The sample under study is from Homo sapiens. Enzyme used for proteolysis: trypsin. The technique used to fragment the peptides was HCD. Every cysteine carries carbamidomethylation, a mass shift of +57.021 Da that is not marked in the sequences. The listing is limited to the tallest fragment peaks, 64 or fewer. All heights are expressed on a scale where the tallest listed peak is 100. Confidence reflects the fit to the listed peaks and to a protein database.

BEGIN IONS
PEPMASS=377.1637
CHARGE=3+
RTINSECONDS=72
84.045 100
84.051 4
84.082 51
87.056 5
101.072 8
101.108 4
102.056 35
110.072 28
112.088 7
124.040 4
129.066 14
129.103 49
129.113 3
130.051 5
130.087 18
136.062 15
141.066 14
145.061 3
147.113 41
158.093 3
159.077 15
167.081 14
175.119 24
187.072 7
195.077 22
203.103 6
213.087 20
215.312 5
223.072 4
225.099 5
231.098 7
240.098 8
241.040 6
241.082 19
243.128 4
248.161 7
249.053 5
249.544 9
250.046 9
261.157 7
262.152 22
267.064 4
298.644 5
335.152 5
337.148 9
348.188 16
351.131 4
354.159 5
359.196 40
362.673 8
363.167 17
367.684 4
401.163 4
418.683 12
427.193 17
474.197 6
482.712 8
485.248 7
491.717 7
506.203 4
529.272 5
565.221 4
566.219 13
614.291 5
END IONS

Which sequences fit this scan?
EEEQEHSNK - 99%

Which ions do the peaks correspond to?
84.045 is immonium E-H2O; 84.082 is immonium K-NH3; 129.103 is y1-H2O; 147.113 is y1; 102.056 is a1; 110.072 is immonium H; 241.082 is b2-H2O; 130.087 is y1-NH3; 427.193 is y7-H2O++; 363.167 is y6-NH3++; 348.188 is y3; 101.072 is immonium Q; 362.673 is y6-H2O++; 485.248 is y4; 261.157 is y2; 231.098 is a2; 491.717 is y8-H2O++; 87.056 is immonium N; 298.644 is y5-H2O++; 614.291 is y5; 101.108 is immonium K; 243.128 is y4++

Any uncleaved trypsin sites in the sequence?
Zero missed sites.

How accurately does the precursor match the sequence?
Since the calculated m/z is 377.1634, the error works out to +0.8 ppm.

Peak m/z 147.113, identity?
m/z 147.113, ion y1, the last residue (K), charge 1+.

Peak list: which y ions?
y1, y2, y3, y4 and y5.